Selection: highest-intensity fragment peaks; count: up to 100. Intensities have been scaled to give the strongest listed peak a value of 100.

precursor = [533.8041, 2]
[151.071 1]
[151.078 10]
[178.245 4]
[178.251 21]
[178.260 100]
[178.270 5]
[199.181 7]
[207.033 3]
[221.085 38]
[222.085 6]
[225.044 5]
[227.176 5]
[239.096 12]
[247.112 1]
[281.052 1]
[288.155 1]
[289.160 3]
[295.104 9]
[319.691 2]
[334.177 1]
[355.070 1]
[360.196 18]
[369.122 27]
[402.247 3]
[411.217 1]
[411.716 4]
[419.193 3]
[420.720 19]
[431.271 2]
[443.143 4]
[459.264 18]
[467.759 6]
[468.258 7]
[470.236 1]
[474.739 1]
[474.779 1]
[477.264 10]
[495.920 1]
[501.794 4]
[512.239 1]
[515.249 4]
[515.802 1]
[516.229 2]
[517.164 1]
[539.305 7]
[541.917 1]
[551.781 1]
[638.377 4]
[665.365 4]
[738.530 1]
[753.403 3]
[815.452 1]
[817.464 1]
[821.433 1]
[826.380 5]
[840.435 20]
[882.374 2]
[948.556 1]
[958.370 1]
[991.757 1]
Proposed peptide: ILSDVHNRL, secure, 99%
Modified residues: none | Mass error: +0.5 ppm | Bond coverage: 7 of 8 | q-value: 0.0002 | Species: Homo sapiens
Assignments:
| m/z | ion |
|---|---|
| 199.181 | a2 |
| 227.176 | b2 |
| 319.691 | y5++ |
| 402.247 | y3 |
| 411.716 | y7-H2O++ |
| 420.720 | y7++ |
| 468.258 | b8++ |
| 477.264 | y8++ |
| 539.305 | y4 |
| 638.377 | y5 |
| 665.365 | b6 |
| 753.403 | y6 |
| 840.435 | y7 |

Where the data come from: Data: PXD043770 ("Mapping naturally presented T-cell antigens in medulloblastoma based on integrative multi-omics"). The sample analysed here came from Homo sapiens. The sample: material: brain tumor tissue; clinical group: medulloblastoma; extract: HLA class I immunoprecipitation (W6/32). The analysis was done without digesting the sample with a protease. Tandem mass spectra were obtained on Orbitrap Fusion Lumos by means of CID fragmentation.